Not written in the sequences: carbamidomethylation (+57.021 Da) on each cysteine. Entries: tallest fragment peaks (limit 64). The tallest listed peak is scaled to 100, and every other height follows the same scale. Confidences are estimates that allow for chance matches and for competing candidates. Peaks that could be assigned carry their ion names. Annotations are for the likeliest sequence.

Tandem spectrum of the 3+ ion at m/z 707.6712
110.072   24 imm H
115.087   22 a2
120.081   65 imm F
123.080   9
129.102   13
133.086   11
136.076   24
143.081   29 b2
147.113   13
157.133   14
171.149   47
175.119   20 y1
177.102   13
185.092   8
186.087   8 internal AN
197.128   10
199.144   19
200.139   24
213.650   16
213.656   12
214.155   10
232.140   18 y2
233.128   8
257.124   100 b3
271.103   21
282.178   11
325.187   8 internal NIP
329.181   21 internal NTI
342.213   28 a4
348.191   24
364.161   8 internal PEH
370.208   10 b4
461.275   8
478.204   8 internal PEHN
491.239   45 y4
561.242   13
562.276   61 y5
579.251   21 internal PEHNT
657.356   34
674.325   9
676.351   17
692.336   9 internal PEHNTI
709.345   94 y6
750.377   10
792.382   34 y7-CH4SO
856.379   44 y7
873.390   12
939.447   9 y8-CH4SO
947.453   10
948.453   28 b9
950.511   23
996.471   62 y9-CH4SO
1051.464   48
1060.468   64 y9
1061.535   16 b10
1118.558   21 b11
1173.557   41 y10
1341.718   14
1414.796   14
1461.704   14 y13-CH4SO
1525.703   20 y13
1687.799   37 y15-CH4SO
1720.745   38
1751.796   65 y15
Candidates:
1. AANIPEHNTIGFM[Oxidation]FACVGR	99%
Mods: oxidation on M13 | Monoisotopic mass: 2119.9932 Da | Mass error: -0.7 ppm | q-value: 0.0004

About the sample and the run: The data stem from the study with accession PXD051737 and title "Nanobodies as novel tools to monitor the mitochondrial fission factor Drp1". The specimen is from Homo sapiens. Experimental condition: strain: U2OS; material: cell lysate pull-down (bound fraction); extract: nanotrap immunoprecipitation. Digestion of the proteins employed trypsin. Data were collected on Q Exactive HF. Fragments with a clear isotope pattern were recalculated as singly charged ions.